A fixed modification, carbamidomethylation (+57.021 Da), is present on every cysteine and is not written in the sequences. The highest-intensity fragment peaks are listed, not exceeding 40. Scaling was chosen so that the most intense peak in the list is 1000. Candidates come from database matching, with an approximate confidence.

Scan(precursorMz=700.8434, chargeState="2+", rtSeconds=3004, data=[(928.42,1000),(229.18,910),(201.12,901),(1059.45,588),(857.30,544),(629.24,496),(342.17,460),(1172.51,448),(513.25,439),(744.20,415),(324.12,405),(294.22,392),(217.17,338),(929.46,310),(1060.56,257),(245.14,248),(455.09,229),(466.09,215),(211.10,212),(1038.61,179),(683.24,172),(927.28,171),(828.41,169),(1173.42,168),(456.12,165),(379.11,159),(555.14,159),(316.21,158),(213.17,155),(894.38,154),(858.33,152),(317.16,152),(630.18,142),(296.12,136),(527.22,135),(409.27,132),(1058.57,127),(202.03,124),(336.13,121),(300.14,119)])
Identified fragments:
- y2 +FK, 294.22
- y3 +D, 409.27
- y4 +G, 466.09
- y5 +Y, 629.24
- y6 +N(deam), 744.20
- y7 +L, 857.30
- y8 +A, 928.42
- y9 +M, 1059.45
- y10 +L, 1172.51
- b2 +EV, 229.18
- b3 +L, 342.17
- b2-H2O, 211.10
- b3-H2O, 324.12
- b4-H2O, 455.09
- b5-NH3, 527.22
- a2, 201.12
- y5 isotope, 630.18
- y7 isotope, 858.33
- y8 isotope, 929.46
- y9 isotope, 1060.56
- y10 isotope, 1173.42
Assignment: EVLMALN(deam)YGDFK 98%
Elemental formula: C64H97N13O20S
Error: +2.1 ppm
Share of listed intensity explained: 71%
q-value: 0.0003
Protein match: Major biofilm matrix component (tasA, P54507)
Position in protein: 82-93
Species: Bacillus subtilis
Stretches of unproven order: E1-V2, F11-K12

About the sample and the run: Source organism: Bacillus subtilis subsp. subtilis NCIB 3610 = ATCC 6051 = DSM 10. Experimental condition: strain: NCIB 3610; material: pellicle biofilm cells; time: 32 h. Proteins were digested with trypsin. Fragmented by HCD. Fragment tolerance: 0.5 m/z.